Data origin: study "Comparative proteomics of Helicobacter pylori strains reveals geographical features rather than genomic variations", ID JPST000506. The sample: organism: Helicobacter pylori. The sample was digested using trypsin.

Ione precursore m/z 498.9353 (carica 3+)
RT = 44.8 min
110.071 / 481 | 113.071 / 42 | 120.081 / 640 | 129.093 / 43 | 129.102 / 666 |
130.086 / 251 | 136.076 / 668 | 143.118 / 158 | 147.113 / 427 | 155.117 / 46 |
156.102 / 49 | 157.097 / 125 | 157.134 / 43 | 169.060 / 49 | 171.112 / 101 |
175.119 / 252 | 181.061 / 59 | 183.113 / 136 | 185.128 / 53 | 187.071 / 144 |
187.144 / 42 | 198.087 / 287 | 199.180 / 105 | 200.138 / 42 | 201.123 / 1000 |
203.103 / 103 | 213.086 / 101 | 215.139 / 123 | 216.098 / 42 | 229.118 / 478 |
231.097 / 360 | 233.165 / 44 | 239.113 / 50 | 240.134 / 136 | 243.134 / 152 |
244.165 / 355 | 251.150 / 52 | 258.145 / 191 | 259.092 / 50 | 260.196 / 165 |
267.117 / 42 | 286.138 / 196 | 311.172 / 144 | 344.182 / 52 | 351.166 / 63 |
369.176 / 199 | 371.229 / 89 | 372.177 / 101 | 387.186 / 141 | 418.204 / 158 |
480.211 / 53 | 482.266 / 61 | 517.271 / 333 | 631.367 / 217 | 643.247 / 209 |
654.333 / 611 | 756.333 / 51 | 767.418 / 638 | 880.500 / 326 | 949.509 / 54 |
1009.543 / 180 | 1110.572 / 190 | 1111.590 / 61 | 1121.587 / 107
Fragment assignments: y1 at 175.119, y3 at 418.204, y4 at 517.271, y5 at 654.333, y6 at 767.418, y7 at 880.500, y8 at 1009.543, b2 at 229.118, b3 at 286.138, a2 at 201.123, a3 at 258.145, internal TEI at 344.182, internal EGVT at 387.186, Imm-H at 110.071
Likeliest peptide: VEGVTEILHVNER [confident, 99%]
Elemental formula: C64H107N19O22
Error: +0.2 ppm
Cleavages seen: 9 of 12
Organism: Helicobacter pylori
Observed mass: 1493.784 Da